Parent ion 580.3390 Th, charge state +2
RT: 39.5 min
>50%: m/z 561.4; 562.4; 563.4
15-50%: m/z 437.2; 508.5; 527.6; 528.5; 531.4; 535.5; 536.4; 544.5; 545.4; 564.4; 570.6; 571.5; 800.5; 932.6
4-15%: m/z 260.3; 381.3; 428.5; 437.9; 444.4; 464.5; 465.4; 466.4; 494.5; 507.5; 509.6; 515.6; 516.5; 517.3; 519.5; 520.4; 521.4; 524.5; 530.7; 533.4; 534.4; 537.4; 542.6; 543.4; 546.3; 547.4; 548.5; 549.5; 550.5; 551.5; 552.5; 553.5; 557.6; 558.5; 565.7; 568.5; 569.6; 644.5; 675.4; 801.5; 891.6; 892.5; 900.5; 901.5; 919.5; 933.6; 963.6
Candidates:
* VKGSLGATGEIK (confidence 90%)
Monoisotopic mass: 1158.6608 Da
Error: +2.2 ppm
Bonds covered: 4 of 11
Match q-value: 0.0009
Species: Homo sapiens
Measured neutral mass: 1158.663 Da
Order not fixed by the main ion series: V1-K2, G3-L5, G6-A7, T8-E10, I11-K12
Labelled peaks:
y10: 932.6
y10 isotope: 933.6
y5: 547.4
b10: 900.5
y7: 675.4
b6-H2O: 524.5
y2: 260.3
b10 isotope: 901.5

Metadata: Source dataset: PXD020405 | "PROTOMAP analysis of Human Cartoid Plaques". Source organism: Homo sapiens. The digest was prepared with trypsin. Fragmented by CID. Expect fragment mass errors of up to 0.5 m/z.